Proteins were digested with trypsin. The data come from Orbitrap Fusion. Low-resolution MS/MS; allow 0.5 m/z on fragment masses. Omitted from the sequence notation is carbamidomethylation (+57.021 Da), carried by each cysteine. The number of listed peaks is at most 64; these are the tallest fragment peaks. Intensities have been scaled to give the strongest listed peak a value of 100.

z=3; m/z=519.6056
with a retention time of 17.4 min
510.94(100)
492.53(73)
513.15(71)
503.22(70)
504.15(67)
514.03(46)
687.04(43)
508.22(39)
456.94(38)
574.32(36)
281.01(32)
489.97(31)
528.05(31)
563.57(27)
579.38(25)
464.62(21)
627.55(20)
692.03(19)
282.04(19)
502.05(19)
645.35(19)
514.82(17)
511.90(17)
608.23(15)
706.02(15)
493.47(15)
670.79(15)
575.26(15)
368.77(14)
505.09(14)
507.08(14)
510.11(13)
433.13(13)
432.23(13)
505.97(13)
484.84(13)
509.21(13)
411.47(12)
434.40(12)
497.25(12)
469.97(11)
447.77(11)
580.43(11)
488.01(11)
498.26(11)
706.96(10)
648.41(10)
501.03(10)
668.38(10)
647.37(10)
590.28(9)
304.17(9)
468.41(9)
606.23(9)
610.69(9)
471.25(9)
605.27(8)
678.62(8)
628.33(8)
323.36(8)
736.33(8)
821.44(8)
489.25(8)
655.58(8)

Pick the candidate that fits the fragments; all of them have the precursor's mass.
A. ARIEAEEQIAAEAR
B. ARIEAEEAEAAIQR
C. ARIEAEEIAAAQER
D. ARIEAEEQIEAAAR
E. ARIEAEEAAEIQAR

Choose C, ARIEAEEIAAAQER.

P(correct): 99%
Peaks accounted for:
304.17	y2
432.23	y3
456.94	b8^2
492.53	b9^2
503.22	y4
528.05	b10^2
563.57	b11^2
574.32	y5
575.26	y5 iso1
627.55	b12^2
645.35	y6
692.03	b13^2